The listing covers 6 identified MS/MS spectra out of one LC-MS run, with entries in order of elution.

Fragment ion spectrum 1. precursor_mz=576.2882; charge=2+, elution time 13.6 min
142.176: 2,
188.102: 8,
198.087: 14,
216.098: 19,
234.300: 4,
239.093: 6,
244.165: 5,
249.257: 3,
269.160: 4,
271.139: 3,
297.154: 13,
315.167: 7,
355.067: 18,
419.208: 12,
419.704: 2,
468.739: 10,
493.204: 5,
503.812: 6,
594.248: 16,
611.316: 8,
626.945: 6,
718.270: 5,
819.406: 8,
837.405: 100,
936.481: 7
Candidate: NTVPEHETPK (highly likely)
Fragment ions:
142.176: 2 ?,
188.102: 8 a2,
198.087: 14 b2-H2O,
216.098: 19 b2,
234.300: 4 ?,
239.093: 6 ?,
244.165: 5 y2,
249.257: 3 ?,
269.160: 4 ?,
271.139: 3 ?,
297.154: 13 b3-H2O,
315.167: 7 b3,
355.067: 18 ?,
419.208: 12 y7^2,
419.704: 2 ?,
468.739: 10 y8^2,
493.204: 5 internal-PEHE,
503.812: 6 ?,
594.248: 16 internal-PEHET,
611.316: 8 y5,
626.945: 6 ?,
718.270: 5 ?,
819.406: 8 y7-H2O,
837.405: 100 y7,
936.481: 7 y8

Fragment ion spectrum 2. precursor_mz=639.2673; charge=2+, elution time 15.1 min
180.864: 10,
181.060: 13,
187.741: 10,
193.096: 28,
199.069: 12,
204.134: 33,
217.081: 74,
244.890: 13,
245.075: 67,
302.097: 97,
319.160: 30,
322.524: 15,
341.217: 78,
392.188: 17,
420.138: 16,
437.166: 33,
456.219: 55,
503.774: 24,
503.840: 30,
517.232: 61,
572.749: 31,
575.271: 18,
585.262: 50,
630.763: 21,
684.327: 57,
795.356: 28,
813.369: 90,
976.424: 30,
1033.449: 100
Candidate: DEGYEVEHDGK (almost certain)
Fragment ions:
180.864: 10 ?,
181.060: 13 ?,
187.741: 10 ?,
193.096: 28 ?,
199.069: 12 ?,
204.134: 33 y2,
217.081: 74 a2,
244.890: 13 ?,
245.075: 67 b2,
302.097: 97 b3,
319.160: 30 y3,
322.524: 15 ?,
341.217: 78 ?,
392.188: 17 ?,
420.138: 16 ?,
437.166: 33 ?,
456.219: 55 y4,
503.774: 24 ?,
503.840: 30 ?,
517.232: 61 y9^2,
572.749: 31 y10-H2O^2,
575.271: 18 ?,
585.262: 50 y5,
630.763: 21 ?,
684.327: 57 y6,
795.356: 28 y7-H2O,
813.369: 90 y7,
976.424: 30 y8,
1033.449: 100 y9

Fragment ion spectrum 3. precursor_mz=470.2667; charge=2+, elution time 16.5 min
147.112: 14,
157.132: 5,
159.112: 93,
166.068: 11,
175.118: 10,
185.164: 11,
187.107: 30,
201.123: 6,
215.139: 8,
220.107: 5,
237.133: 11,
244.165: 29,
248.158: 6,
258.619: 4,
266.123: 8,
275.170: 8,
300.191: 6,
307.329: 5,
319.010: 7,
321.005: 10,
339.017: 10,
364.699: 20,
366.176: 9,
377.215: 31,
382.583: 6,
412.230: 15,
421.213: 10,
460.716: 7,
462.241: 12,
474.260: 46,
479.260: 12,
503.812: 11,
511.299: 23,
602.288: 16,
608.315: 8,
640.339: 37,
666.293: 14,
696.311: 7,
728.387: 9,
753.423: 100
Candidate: SVIEVHQK (almost certain)
Fragment ions:
147.112: 14 y1,
157.132: 5 ?,
159.112: 93 a2,
166.068: 11 ?,
175.118: 10 ?,
185.164: 11 ?,
187.107: 30 b2,
201.123: 6 ?,
215.139: 8 ?,
220.107: 5 ?,
237.133: 11 internal-VH,
244.165: 29 ?,
248.158: 6 ?,
258.619: 4 ?,
266.123: 8 internal-HQ,
275.170: 8 y2,
300.191: 6 b3,
307.329: 5 ?,
319.010: 7 ?,
321.005: 10 ?,
339.017: 10 ?,
364.699: 20 ?,
366.176: 9 internal-EVH,
377.215: 31 y6^2,
382.583: 6 ?,
412.230: 15 y3,
421.213: 10 ?,
460.716: 7 ?,
462.241: 12 ?,
474.260: 46 ?,
479.260: 12 internal-IEVH,
503.812: 11 ?,
511.299: 23 y4,
602.288: 16 ?,
608.315: 8 ?,
640.339: 37 y5,
666.293: 14 ?,
696.311: 7 ?,
728.387: 9 ?,
753.423: 100 y6

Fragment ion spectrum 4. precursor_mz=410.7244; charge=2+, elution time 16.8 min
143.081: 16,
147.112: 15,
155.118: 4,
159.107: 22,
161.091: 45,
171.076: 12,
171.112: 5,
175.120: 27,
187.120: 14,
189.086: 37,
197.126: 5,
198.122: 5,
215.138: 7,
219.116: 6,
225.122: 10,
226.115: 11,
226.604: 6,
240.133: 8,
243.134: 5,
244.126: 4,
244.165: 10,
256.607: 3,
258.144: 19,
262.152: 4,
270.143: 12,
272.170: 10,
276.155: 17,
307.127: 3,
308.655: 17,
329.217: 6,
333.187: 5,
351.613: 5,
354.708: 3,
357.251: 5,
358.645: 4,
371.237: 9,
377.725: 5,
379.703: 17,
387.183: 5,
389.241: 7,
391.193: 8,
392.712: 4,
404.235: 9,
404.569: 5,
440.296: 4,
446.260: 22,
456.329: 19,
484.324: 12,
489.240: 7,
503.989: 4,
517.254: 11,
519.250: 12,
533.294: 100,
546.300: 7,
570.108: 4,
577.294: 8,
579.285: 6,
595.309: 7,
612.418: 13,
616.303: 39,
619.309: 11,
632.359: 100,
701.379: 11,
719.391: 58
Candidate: TSVSGLEK (almost certain)
Fragment ions:
143.081: 16 ?,
147.112: 15 y1,
155.118: 4 ?,
159.107: 22 ?,
161.091: 45 a2,
171.076: 12 b2-H2O,
171.112: 5 internal-GL,
175.120: 27 ?,
187.120: 14 ?,
189.086: 37 b2,
197.126: 5 ?,
198.122: 5 ?,
215.138: 7 internal-LE-CO,
219.116: 6 ?,
225.122: 10 internal-LE-H2O,
226.115: 11 ?,
226.604: 6 ?,
240.133: 8 ?,
243.134: 5 internal-LE,
244.126: 4 ?,
244.165: 10 ?,
256.607: 3 ?,
258.144: 19 y2-H2O,
262.152: 4 ?,
270.143: 12 b3-H2O,
272.170: 10 ?,
276.155: 17 y2,
307.127: 3 ?,
308.655: 17 ?,
329.217: 6 ?,
333.187: 5 ?,
351.613: 5 ?,
354.708: 3 ?,
357.251: 5 ?,
358.645: 4 ?,
371.237: 9 ?,
377.725: 5 ?,
379.703: 17 ?,
387.183: 5 ?,
389.241: 7 y3,
391.193: 8 ?,
392.712: 4 ?,
404.235: 9 ?,
404.569: 5 ?,
440.296: 4 ?,
446.260: 22 y4,
456.329: 19 ?,
484.324: 12 ?,
489.240: 7 ?,
503.989: 4 ?,
517.254: 11 ?,
519.250: 12 ?,
533.294: 100 y5,
546.300: 7 ?,
570.108: 4 ?,
577.294: 8 ?,
579.285: 6 ?,
595.309: 7 ?,
612.418: 13 ?,
616.303: 39 ?,
619.309: 11 ?,
632.359: 100 y6,
701.379: 11 y7-H2O,
719.391: 58 y7

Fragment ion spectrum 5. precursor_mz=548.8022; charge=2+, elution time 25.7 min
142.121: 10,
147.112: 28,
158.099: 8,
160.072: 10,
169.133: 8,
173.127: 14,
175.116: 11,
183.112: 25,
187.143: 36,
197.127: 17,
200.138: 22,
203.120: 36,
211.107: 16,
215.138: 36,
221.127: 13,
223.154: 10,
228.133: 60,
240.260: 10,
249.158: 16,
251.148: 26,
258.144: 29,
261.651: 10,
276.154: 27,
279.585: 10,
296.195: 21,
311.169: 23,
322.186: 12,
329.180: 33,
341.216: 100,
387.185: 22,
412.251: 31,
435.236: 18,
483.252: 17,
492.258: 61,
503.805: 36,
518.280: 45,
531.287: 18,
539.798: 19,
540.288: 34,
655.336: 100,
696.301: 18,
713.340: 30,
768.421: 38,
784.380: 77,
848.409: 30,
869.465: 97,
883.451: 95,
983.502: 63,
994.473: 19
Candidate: LNTIHLEEK (almost certain)
Fragment ions:
142.121: 10 ?,
147.112: 28 y1,
158.099: 8 ?,
160.072: 10 ?,
169.133: 8 ?,
173.127: 14 ?,
175.116: 11 ?,
183.112: 25 ?,
187.143: 36 internal-TI-CO,
197.127: 17 internal-TI-H2O,
200.138: 22 a2,
203.120: 36 ?,
211.107: 16 b2-NH3,
215.138: 36 internal-TI,
221.127: 13 ?,
223.154: 10 internal-IH-CO,
228.133: 60 b2,
240.260: 10 ?,
249.158: 16 ?,
251.148: 26 internal-IH,
258.144: 29 y2-H2O,
261.651: 10 ?,
276.154: 27 y2,
279.585: 10 ?,
296.195: 21 ?,
311.169: 23 b3-H2O,
322.186: 12 ?,
329.180: 33 b3,
341.216: 100 ?,
387.185: 22 y3-H2O,
412.251: 31 ?,
435.236: 18 y7^2,
483.252: 17 y8-H2O^2,
492.258: 61 y8^2,
503.805: 36 ?,
518.280: 45 y4,
531.287: 18 ?,
539.798: 19 p-H2O^2,
540.288: 34 p-NH3^2,
655.336: 100 y5,
696.301: 18 ?,
713.340: 30 ?,
768.421: 38 y6,
784.380: 77 ?,
848.409: 30 ?,
869.465: 97 y7,
883.451: 95 ?,
983.502: 63 y8,
994.473: 19 ?

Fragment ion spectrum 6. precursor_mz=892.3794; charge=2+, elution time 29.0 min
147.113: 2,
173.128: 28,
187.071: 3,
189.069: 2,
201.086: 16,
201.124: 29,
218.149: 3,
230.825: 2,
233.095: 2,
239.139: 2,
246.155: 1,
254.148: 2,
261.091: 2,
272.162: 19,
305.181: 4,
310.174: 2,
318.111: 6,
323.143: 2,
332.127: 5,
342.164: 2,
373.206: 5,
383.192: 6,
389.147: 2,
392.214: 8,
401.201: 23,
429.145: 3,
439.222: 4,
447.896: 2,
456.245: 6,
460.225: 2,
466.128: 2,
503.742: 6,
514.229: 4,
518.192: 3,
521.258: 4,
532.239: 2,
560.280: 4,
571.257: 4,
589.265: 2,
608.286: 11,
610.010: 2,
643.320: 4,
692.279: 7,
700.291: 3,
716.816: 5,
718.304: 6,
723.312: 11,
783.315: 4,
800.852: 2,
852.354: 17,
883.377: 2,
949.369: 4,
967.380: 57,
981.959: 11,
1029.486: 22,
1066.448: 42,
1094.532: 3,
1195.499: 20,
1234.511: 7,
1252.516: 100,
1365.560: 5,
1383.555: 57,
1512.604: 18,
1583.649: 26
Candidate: SIAEMGEVDEDSESSAK (almost certain)
Fragment ions:
147.113: 2 y1,
173.128: 28 a2,
187.071: 3 internal-GE,
189.069: 2 internal-MG,
201.086: 16 internal-AE,
201.124: 29 b2,
218.149: 3 y2,
230.825: 2 ?,
233.095: 2 internal-EM-CO,
239.139: 2 ?,
246.155: 1 ?,
254.148: 2 b3-H2O,
261.091: 2 internal-EM,
272.162: 19 b3,
305.181: 4 y3,
310.174: 2 ?,
318.111: 6 internal-EMG,
323.143: 2 ?,
332.127: 5 internal-AEM,
342.164: 2 ?,
373.206: 5 a4,
383.192: 6 b4-H2O,
389.147: 2 internal-AEMG,
392.214: 8 y4,
401.201: 23 b4,
429.145: 3 ?,
439.222: 4 ?,
447.896: 2 ?,
456.245: 6 ?,
460.225: 2 ?,
466.128: 2 ?,
503.742: 6 ?,
514.229: 4 b5-H2O,
518.192: 3 ?,
521.258: 4 y5,
532.239: 2 b5,
560.280: 4 ?,
571.257: 4 b6-H2O,
589.265: 2 b6,
608.286: 11 y6,
610.010: 2 ?,
643.320: 4 ?,
692.279: 7 y13^2,
700.291: 3 b7-H2O,
716.816: 5 ?,
718.304: 6 b7,
723.312: 11 y7,
783.315: 4 y15-H2O^2,
800.852: 2 ?,
852.354: 17 y8,
883.377: 2 p-H2O^2,
949.369: 4 y9-H2O,
967.380: 57 y9,
981.959: 11 ?,
1029.486: 22 ?,
1066.448: 42 y10,
1094.532: 3 ?,
1195.499: 20 y11,
1234.511: 7 y12-H2O,
1252.516: 100 y12,
1365.560: 5 y13-H2O,
1383.555: 57 y13,
1512.604: 18 y14,
1583.649: 26 y15

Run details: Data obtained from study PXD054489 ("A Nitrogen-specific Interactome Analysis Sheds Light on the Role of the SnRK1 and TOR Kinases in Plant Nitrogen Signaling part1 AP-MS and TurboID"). The sample derives from Arabidopsis thaliana. AP-MS: IgG magnetic bead purification of GSrhino baits, on-bead Trypsin/Lys-C digest. PL-MS: TurboID biotinylation, streptavidin enrichment under denaturing conditions, on-bead digest plus acid elution. Nano-LC on 50 cm µPAC C18 column, Q Exactive DDA top5, positive mode. Experimental condition: strain: PSB-D cell culture; material: cell suspension culture cells. Digestion protease: trypsin. The mass spectrometer was Q Exactive.